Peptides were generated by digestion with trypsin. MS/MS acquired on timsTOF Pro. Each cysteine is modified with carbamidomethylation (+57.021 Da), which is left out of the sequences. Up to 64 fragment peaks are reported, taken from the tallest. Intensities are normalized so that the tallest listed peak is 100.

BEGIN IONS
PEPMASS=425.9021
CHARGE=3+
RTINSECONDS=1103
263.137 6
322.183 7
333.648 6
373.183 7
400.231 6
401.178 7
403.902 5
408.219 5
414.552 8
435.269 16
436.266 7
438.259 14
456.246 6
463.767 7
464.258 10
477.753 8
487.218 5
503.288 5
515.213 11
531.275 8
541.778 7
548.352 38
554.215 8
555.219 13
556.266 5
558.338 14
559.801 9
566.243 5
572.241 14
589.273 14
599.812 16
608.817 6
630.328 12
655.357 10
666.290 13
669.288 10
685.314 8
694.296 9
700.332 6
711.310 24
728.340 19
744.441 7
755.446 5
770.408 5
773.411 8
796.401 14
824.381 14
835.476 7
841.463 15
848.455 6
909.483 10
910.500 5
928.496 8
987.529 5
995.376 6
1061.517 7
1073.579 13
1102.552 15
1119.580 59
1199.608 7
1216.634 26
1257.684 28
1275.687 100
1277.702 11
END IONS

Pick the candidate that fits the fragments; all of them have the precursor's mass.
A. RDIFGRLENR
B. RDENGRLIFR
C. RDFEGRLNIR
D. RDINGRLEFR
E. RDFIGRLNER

It's B: RDENGRLIFR. Count of matched b and y ions: 2 for A, 10 for B, 1 for C, 3 for D and 1 for E.

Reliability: very strong, 99%
Identified fragments:
322.18 → y(2)
435.27 → y(3)
548.35 → y(4)
438.26 → y(7)++
1119.58 → y(9)
401.18 → b(3)
515.21 → b(4)
572.24 → b(5)
728.34 → b(6)
477.75 → b(8)++
744.44 → y(6)-NH3
987.53 → y(8)-NH3
1102.55 → y(9)-NH3
555.22 → b(5)-NH3
711.31 → b(6)-NH3
824.38 → b(7)-NH3
373.18 → a(3)
1275.69 → precursor